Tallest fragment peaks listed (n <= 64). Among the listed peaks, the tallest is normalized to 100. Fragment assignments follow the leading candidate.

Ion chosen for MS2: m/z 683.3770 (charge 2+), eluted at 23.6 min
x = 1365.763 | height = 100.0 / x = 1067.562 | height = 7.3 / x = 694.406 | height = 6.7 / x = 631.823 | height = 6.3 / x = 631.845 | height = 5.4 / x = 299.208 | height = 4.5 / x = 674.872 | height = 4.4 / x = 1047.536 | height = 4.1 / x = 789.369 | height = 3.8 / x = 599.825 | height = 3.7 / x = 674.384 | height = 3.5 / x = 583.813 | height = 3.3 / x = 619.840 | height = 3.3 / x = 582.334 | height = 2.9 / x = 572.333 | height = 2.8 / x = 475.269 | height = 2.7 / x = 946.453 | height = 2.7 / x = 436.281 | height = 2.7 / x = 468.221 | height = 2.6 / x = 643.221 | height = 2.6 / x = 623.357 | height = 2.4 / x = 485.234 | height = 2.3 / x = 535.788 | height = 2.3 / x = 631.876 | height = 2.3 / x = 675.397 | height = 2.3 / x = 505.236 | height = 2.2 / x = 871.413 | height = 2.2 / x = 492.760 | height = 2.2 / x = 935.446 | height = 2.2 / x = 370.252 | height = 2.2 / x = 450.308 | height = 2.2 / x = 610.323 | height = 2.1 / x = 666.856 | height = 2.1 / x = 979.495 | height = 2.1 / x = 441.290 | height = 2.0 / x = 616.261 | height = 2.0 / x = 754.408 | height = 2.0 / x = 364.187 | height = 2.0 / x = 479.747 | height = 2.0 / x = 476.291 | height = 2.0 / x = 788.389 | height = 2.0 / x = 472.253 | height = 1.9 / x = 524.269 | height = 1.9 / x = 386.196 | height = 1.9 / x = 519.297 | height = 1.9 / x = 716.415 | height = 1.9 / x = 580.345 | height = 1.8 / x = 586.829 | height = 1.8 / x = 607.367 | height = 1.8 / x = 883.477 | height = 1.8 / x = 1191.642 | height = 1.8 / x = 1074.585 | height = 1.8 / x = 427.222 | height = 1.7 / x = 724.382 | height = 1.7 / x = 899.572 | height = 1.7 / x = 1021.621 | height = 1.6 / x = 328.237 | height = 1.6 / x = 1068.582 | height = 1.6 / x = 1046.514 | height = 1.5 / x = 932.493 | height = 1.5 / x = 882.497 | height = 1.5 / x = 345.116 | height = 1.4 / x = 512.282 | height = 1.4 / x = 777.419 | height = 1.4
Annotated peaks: 607.367 is y5; 1067.562 is y10; 583.813 is y11(2+) +V; 299.208 is b3 +KAV; 1191.642 is b12; 519.297 is y4-NH3; 777.419 is y7-H2O; 979.495 is y9-NH3; 610.323 is y12-H2O(2+); 674.384 is precursor-H2O(2+); 674.872 is precursor-NH3(2+); 1365.763 is precursor
Hits: {"KAVANSTSATFLR": "45%"}
Precursor neutral mass: 1364.739 Da

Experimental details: Taxon: Arabidopsis thaliana. Digestion was done with trypsin. Note that the data were acquired on timsTOF Pro with CID fragmentation.